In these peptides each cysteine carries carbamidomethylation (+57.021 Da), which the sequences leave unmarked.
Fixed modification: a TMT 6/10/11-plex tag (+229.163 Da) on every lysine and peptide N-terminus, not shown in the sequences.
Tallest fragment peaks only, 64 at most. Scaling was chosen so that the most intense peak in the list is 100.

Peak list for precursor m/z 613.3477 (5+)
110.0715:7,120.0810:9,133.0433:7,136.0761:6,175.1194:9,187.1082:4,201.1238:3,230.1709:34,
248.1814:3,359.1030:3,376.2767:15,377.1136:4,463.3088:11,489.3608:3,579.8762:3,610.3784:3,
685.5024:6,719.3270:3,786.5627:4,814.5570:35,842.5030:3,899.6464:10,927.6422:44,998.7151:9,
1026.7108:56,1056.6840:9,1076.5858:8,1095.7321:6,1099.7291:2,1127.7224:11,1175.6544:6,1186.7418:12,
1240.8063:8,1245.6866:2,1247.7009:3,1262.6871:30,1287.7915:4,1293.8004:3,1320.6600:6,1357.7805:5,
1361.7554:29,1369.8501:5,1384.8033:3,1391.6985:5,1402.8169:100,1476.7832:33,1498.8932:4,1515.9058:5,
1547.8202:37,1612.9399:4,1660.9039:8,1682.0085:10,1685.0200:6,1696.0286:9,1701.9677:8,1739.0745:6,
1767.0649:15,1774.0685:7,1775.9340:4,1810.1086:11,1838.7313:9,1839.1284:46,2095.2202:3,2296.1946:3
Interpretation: INKLVCTDIADVSVKQCQQR
Confidence: 0.99
Next best: none close
Formula: C122[13C]12H231N34[15N]3O39S2
Calculated mass: 3061.6985 Da
Precursor mass error: +1.2 ppm
Share of listed intensity explained: 66%
Protein's organism: Homo sapiens
Observed mass: 3061.702 Da
Order not shown by the fragments: I1-K3, Q16-Q19
Fragment ions:
y1	175.1194
y5	719.3270
y6	1076.5858
y7	1175.6544
y8	1262.6871
y9	1361.7554
y10	1476.7832
y11	1547.8202
y12	1660.9039
y13	1775.9340
b3	814.5570
b4	927.6422
b5	1026.7108
b6	1186.7418
b7	1287.7915
b8	1402.8169
b9	1515.9058
b11	1701.9677
b8-H2O	1384.8033
a3	786.5627
a4	899.6464
a5	998.7151
VS internal	187.1082
CTD-H2O internal	359.1030
CTD internal	377.1136
imm. C(cam)	133.0433
intact tag	230.1709

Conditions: The sample was sourced from Homo sapiens. Digestion enzyme: trypsin. Analysis was carried out on Q Exactive HF-X. The software merged each recognised isotope cluster into one peak at charge 1.